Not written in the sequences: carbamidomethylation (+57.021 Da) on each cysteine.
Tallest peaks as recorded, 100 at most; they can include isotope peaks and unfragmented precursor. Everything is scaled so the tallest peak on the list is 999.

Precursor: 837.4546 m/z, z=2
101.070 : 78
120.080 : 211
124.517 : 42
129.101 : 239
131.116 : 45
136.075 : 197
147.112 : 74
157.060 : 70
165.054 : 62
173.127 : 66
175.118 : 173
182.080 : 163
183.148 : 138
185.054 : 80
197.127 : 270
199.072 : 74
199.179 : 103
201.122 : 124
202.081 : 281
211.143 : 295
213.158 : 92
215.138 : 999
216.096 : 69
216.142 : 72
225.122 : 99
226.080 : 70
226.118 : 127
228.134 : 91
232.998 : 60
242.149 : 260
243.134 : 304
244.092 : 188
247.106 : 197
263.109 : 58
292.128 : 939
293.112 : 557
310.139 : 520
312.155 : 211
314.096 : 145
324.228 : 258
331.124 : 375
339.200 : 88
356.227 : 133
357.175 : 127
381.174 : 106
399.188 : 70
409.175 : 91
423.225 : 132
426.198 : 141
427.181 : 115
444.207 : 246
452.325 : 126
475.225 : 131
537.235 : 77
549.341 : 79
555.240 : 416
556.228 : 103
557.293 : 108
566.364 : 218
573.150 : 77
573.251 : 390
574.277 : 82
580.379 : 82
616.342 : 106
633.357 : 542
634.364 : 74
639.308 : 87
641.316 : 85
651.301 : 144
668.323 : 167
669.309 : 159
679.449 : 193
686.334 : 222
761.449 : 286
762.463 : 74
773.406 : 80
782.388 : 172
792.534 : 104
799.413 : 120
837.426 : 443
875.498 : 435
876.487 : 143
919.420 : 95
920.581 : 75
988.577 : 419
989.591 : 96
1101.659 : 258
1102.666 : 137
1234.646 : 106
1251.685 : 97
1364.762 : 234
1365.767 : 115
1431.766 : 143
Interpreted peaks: 182.080 -> y1 +Y | 310.139 -> y2 +Q | 423.225 -> y3 +I | 633.357 -> y5 +PL | 761.449 -> y6 +K | 875.498 -> y7 +N | 988.577 -> y8 +L | 1101.659 -> y9 +L | 1431.766 -> y12 +SNE | 243.134 -> b2 +EI | 444.207 -> b4 +SN | 573.251 -> b5 +E | 686.334 -> b6 +L | 799.413 -> b7 +L | 1251.685 -> b11 | 1364.762 -> b12 +I | 292.128 -> y2-H2O | 293.112 -> y2-NH3 | 616.342 -> y5-NH3 | 225.122 -> b2-H2O | 312.155 -> b3-H2O | 426.198 -> b4-H2O | 427.181 -> b4-NH3 | 555.240 -> b5-H2O | 556.228 -> b5-NH3 | 668.323 -> b6-H2O | 669.309 -> b6-NH3 | 782.388 -> b7-NH3 | 1234.646 -> b11-NH3 | 215.138 -> a2 | 173.127 -> int(IS-CO) | 183.148 -> int(PL-CO) | 201.122 -> int(IS) | 202.081 -> int(SN) | 211.143 -> int(PL) | 216.096 -> int(NE-CO) | 226.080 -> int(NE-H2O) | 228.134 -> int(LN) | 242.149 -> int(IQ) | 244.092 -> int(NE) | 324.228 -> int(PLI) | 331.124 -> int(SNE) | 356.227 -> int(LNK) | 357.175 -> int(NEL) | 101.070 -> Q immonium | 136.075 -> Y immonium | 216.142 -> a2 iso1 | 634.364 -> y5 iso1 | 1102.666 -> y9 iso1 | 1365.767 -> b12 iso1
Match: EISNELLNKPLIQY
Match probability: 0.99
Calculated mass: 1672.9036 Da; Explained intensity: 70%; Cleavages seen: 10 of 13; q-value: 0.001; Peptide ends: one end was not made by the enzyme; Order not fixed by the main ion series: E1-I2, S3-N4, P10-L11

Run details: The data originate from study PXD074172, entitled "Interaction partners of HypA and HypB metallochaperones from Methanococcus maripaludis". This one is from Methanococcus maripaludis. The study identifies proteins that interact with the nickel metallochaperones HypA and HypB in the methanogen Methanococcus maripaludis. Strep-tagged HypA or HypB was overexpressed in M. maripaludis and affinity purified, and co-purifying proteins were identified by LC-MS/MS. The sample: material: Strep-Tactin affinity-purified protein complexes. Proteins were digested with trypsin. Acquisition instrument: Orbitrap Fusion Lumos.